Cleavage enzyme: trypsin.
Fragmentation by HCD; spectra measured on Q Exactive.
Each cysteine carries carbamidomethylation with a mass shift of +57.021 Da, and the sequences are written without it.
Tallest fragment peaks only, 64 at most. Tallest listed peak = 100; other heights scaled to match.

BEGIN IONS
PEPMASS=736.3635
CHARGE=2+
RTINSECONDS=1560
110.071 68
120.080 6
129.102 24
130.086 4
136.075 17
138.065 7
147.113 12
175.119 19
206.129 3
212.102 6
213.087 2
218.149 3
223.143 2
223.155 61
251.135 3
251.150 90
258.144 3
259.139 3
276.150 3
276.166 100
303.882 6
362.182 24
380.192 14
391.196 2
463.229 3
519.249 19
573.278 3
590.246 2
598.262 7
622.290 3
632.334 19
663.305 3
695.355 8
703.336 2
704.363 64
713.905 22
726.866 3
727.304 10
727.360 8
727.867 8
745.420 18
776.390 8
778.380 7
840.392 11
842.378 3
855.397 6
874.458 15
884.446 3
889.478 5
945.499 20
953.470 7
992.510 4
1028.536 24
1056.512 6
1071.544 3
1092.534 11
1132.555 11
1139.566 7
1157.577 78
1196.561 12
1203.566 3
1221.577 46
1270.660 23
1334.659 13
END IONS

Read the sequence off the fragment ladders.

Converting the precursor at m/z 736.3635 (2+) to neutral mass gives 1470.712 Da.

y series, C-terminal residue first, counted from water plus a proton (19.018):
y1 175.119: +156.101 = R
y2 276.166: +101.047 = T
y3 391.196: +115.030 = D
y? 519.249: +128.053 = maybe Q, or A + G; order not shown
y? 632.334: +113.085 = L/I
y? 745.420: +113.086 = L/I
y? 874.458: +129.038 = E
y? 945.499: +71.041 = A
y? 1092.534: +147.035 = M(+15.99)
y? 1221.577: +129.043 = E
y? 1334.659: +113.082 = L/I
What is left from the last y ion to MH+: 137.06 = H

Here is the b series, read from the N-terminus and starting from a proton (1.007):
b2 251.150: +250.143 = maybe H + L/I; order not shown
b3 380.192: +129.042 = E
b5 598.262: +218.070 = maybe A + M(+15.99), or M + S; order not shown
b6 727.304: +129.042 = E
b7 840.392: +113.088 = L/I
b8 953.470: +113.078 = L/I
b? 1196.561: +243.091 = maybe D + Q, or E + N, or G + W; order not shown
Beyond the last b ion, up to the whole peptide (MH+, less water): 257.15 = maybe E + K, or R + T; order not shown

Partial sequence: HLEM(+15.99)AELL<128.053>DTR. Each L may be isoleucine.

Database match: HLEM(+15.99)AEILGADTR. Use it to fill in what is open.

Gap 128.053 -> GA (128.059)
Total: 1470.714 Da calculated, 1470.712 Da from the precursor.

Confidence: confident
Fragment ions: 110.071: Imm-H, 175.119: y_1, 223.155: a_2, 251.150: b_2, 259.139: y_2-NH3, 276.166: y_2, 362.182: b_3-H2O, 380.192: b_3, 391.196: y_3, 463.229: b_4-CH4SO, 519.249: y_5, 598.262: b_5, 632.334: y_6, 663.305: b_6-CH4SO, 704.363: precursor-CH4SO++, 727.304: b_6, 727.360: precursor-H2O++, 727.867: precursor-H2O++ iso1, 745.420: y_7, 776.390: b_7-CH4SO, 840.392: b_7, 874.458: y_8, 889.478: b_8-CH4SO, 945.499: y_9, 953.470: b_8, 1028.536: y_10-CH4SO, 1092.534: y_10, 1132.555: b_11-CH4SO, 1157.577: y_11-CH4SO, 1196.561: b_11, 1203.566: y_11-H2O, 1221.577: y_11, 1270.660: y_12-CH4SO, 1334.659: y_12